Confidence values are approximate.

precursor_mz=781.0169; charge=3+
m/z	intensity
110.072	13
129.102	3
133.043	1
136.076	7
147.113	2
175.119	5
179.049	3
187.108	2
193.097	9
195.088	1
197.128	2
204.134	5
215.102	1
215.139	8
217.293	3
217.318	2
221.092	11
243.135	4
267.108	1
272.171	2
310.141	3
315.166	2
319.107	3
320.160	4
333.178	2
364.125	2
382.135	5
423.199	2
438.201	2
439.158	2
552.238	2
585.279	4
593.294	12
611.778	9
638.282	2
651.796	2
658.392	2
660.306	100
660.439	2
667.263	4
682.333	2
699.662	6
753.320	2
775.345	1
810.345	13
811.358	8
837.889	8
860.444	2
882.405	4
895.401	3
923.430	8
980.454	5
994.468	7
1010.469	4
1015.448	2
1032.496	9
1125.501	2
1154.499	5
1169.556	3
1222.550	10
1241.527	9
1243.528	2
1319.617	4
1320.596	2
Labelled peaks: H immonium = 110.07 | Y immonium = 136.08 | y1 = 175.12 | b3-H2O = 364.13 | b3 = 382.14 | int HGID = 423.20 | b4 = 439.16 | b5 = 552.24 | y10++ = 585.28 | y5 = 658.39 | b6 = 667.26 | y19+++ = 699.66 | precursor-NH3+++ = 775.35 | y15++ = 837.89 | y7 = 860.44 | y16++ = 895.40 | y18++ = 980.45 | y9 = 1032.50 | y10 = 1169.56
Leading candidate: DEHGIDPTGSYHGDSDLQLER (confidence 90%)
Elemental formula: C97H145N29O39
Monoisotopic mass: 2340.0254 Da
Backbone bonds with an ion: 10 of 20
Peptide ends: one end was not made by the enzyme
Order not shown by the fragments: D1-E2, P7-Y11, G13-D14, S15-D16, L17-E20

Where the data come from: The biological source of the sample is Homo sapiens. Sample details: material: brain tissue; clinical group: control. Proteolysis was carried out with trypsin. How were the spectra acquired? On Q Exactive HF, using HCD.